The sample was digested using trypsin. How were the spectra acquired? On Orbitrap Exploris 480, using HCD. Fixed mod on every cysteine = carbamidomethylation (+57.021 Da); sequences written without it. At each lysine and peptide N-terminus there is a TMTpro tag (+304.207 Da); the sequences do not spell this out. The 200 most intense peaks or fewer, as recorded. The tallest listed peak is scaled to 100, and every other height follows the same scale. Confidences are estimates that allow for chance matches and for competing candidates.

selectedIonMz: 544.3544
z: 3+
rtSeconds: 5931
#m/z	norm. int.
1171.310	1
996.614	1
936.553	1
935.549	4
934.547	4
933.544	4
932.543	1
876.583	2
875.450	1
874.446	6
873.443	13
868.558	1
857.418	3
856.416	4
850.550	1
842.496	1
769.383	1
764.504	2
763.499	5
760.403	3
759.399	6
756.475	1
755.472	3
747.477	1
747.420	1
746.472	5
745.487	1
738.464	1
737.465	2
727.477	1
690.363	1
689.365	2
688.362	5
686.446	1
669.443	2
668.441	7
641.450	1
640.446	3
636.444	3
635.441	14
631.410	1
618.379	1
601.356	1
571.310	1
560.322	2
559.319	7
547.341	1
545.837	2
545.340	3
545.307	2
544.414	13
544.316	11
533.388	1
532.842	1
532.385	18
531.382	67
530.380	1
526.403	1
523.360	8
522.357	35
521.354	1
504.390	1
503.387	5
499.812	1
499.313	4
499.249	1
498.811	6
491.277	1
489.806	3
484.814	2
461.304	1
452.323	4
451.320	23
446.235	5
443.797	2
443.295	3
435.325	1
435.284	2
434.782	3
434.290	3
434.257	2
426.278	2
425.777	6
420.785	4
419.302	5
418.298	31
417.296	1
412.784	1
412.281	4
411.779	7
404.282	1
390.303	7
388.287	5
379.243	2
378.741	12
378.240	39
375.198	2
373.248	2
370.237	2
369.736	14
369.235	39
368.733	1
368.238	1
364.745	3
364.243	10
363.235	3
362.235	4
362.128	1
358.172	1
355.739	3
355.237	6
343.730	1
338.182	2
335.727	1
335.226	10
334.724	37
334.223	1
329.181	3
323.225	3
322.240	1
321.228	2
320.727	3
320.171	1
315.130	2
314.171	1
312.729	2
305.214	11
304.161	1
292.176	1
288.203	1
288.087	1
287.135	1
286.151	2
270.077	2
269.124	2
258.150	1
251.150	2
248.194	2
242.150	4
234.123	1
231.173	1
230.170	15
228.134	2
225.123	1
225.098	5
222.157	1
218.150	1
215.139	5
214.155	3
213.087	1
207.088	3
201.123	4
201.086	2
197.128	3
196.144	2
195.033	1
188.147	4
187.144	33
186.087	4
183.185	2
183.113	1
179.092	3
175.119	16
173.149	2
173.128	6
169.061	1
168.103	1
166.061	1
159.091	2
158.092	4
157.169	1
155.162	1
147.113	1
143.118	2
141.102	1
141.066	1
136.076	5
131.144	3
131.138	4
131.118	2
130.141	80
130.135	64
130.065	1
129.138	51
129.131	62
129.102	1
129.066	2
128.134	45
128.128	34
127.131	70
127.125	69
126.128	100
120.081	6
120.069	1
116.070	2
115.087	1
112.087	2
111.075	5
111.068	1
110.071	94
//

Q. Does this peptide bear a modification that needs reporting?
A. No, nothing to report.

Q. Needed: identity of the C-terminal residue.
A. K (lysine).

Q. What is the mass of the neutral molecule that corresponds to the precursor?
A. 1630.041 Da, calculated as (m/z − 1.00728) × 3.

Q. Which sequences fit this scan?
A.
- LLHSLQIAK	confident, 99%

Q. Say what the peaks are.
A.
451.320 → y(1)
522.357 → y(2)
635.441 → y(3)
763.499 → y(4)
876.583 → y(5)
418.298 → b(1)
531.382 → b(2)
668.441 → b(3)
334.724 → b(3)(2+)
755.472 → b(4)
378.240 → b(4)(2+)
868.558 → b(5)
434.782 → b(5)(2+)
996.614 → b(6)
498.811 → b(6)(2+)
434.290 → y(1)-NH3
745.487 → y(4)-H2O
746.472 → y(4)-NH3
737.465 → b(4)-H2O
369.235 → b(4)-H2O(2+)
850.550 → b(5)-H2O
425.777 → b(5)-H2O(2+)
489.806 → b(6)-H2O(2+)
390.303 → a(1)
503.387 → a(2)
640.446 → a(3)
727.477 → a(4)
173.128 → int. SL-CO
183.113 → int. SL-H2O
201.123 → int. SL
207.088 → int. HS-H2O
214.155 → int. LQ-CO
225.098 → int. HS
242.150 → int. LQ
251.150 → int. LH
320.171 → int. LHS-H2O
329.181 → int. SLQ
338.182 → int. LHS
110.071 → immonium H
305.214 → cleaved tag
126.128 → tag reporter
127.125 → tag reporter
127.131 → tag reporter
128.128 → tag reporter
128.134 → tag reporter
129.131 → tag reporter
129.138 → tag reporter
130.135 → tag reporter
130.141 → tag reporter
131.138 → tag reporter
131.144 → tag reporter
111.075 → immonium H M+1
335.226 → b(3)(2+) M+1
335.727 → b(3)(2+) M+2
369.736 → b(4)-H2O(2+) M+1
370.237 → b(4)-H2O(2+) M+2
378.741 → b(4)(2+) M+1
379.243 → b(4)(2+) M+2
419.302 → b(1) M+1
426.278 → b(5)-H2O(2+) M+1
435.284 → b(5)(2+) M+1
452.323 → y(1) M+1
499.313 → b(6)(2+) M+1
499.812 → b(6)(2+) M+2
504.390 → a(2) M+1
523.360 → y(2) M+1
532.385 → b(2) M+1
533.388 → b(2) M+2
636.444 → y(3) M+1
641.450 → a(3) M+1
669.443 → b(3) M+1
738.464 → b(4)-H2O M+1
747.477 → y(4)-NH3 M+1
756.475 → b(4) M+1
764.504 → y(4) M+1